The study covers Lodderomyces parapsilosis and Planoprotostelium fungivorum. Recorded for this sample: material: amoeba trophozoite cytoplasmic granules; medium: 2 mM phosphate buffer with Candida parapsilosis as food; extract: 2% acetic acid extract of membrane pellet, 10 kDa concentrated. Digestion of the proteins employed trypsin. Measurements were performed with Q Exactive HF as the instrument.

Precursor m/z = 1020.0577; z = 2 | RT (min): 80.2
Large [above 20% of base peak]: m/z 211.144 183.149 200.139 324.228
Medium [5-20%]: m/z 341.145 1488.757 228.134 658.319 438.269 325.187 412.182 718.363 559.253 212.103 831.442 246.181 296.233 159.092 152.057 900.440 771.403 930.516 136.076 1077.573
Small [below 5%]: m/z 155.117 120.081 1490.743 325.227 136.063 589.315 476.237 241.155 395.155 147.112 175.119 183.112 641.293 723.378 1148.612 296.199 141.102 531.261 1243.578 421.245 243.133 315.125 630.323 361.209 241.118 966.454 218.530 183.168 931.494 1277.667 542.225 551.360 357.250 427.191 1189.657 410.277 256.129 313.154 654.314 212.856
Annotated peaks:
m/z 120.08: immonium F
m/z 147.11: y1
m/z 200.14: a2
m/z 228.13: b2
m/z 246.18: y2
m/z 324.23: internal-IPL
m/z 325.19: b3
m/z 341.15: internal-PNE
m/z 361.21: y3
m/z 410.28: a4
m/z 412.18: internal-PNEA
m/z 421.25: b4-NH3
m/z 438.27: b4
m/z 476.24: y4
m/z 551.36: b5
m/z 559.25: internal-PNEAF
m/z 589.32: y5
m/z 630.32: y11-H2O++
m/z 658.32: internal-PNEAFV
m/z 718.36: y6
m/z 831.44: y7
m/z 930.52: y8
m/z 1077.57: y9
m/z 1148.61: y10
m/z 1277.67: y11
m/z 1488.76: y13
Interpretation: NIPLIPNEAFVIELDDVK
Chance of being right: 0.99
Precursor mass error: +1.1 ppm
Intensity explained: 46%
Bond coverage: 15 of 17
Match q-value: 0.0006
Protein: Aspartic proteinase-like protein 2 isoform 2 (PROFUN_13095, A0A2P6N5B4)
Position in protein: 263-280
Order taken from the database: N1-I2, P6-N7